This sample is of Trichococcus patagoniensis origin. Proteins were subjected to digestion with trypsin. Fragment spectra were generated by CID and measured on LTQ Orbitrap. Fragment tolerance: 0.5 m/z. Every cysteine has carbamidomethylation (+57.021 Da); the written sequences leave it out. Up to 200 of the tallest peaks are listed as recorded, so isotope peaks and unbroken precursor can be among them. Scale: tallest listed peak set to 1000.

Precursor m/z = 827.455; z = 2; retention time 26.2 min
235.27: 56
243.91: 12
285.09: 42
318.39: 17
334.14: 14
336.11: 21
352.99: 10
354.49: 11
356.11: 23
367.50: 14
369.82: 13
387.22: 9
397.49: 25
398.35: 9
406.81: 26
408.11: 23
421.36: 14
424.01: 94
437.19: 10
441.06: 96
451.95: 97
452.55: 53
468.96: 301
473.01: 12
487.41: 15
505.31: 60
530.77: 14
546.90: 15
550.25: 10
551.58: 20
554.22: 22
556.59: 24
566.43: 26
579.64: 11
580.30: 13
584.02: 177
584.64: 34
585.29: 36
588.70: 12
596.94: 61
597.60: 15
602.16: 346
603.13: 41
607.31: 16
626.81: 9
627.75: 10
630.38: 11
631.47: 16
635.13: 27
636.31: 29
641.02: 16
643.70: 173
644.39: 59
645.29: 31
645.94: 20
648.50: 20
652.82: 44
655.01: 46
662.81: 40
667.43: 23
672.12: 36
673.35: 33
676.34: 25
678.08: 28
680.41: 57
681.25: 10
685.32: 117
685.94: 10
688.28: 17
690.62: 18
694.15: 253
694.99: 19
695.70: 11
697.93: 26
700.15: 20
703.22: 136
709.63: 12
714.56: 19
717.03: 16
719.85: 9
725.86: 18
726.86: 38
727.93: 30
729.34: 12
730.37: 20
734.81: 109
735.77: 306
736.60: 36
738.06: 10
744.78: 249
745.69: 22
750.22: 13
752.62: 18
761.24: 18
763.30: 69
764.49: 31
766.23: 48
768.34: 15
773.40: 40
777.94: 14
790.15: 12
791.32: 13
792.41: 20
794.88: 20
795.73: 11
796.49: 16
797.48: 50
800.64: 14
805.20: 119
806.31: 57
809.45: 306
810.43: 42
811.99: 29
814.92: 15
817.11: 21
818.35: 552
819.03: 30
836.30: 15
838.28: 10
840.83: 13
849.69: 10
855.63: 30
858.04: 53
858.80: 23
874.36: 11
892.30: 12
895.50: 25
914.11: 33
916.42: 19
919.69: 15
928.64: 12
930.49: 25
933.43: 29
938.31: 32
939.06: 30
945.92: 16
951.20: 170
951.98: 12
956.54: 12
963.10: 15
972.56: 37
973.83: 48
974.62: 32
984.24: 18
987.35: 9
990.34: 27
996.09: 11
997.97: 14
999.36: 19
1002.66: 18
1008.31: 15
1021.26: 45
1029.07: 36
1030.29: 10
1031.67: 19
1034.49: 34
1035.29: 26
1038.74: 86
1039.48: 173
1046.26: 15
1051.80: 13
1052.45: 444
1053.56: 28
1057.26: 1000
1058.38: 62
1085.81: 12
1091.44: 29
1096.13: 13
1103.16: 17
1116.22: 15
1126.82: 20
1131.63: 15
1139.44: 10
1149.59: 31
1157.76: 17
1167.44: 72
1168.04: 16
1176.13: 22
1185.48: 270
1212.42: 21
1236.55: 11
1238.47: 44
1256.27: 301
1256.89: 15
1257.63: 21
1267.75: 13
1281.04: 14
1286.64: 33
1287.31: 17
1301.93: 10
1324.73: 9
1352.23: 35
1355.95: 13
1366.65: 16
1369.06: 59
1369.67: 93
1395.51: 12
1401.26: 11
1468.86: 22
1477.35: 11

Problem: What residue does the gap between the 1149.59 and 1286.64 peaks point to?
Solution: A residue mass of 137.06, that of histidine (H), matches the observed gap of 137.05.

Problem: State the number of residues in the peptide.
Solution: Residue count: 16.

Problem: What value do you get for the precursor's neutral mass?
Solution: 1652.895 Da, found by subtracting 1.00728 from the m/z and multiplying the difference by 2.

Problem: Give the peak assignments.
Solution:
* 1057.26 = y10
* 818.35 = parent-H2O(2+)
* 1052.45 = b11
* 602.16 = y5
* 468.96 = b5
* 1256.27 = y12
* 1185.48 = y11
* 694.15 = b7
* 744.78 = b15(2+)
* 584.02 = y5-H2O or y11-H2O(2+)
* 643.70 = b13(2+)
* 951.20 = b10
* 703.22 = y6
* 734.81 = y14(2+)
* 451.95 = b5-NH3 or y8(2+)
* 441.06 = a5
* 1369.67 = y13
* 1167.44 = y11-H2O
* 1058.38 = y10 isotope
* 1238.47 = y12-H2O
* 285.09 = b3
* 603.13 = y5 isotope
* 1034.49 = b11-H2O
* 1286.64 = b13
* 1149.59 = b12
* 933.43 = b10-H2O
* 1053.56 = b11 isotope
* 694.99 = b7 isotope

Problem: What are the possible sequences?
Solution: GQVLAKPGSITPHTTF - almost certain

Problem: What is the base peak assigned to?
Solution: m/z 1057.26: y10, the last 10 residues (PGSITPHTTF), charge 1+.

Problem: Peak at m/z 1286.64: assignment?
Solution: m/z 1286.64 = b13; the first 13 residues (GQVLAKPGSITPH), charge 1+.

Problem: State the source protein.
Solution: Elongation factor Tu (tuf, A0A2T5IP87), residues 291 to 306.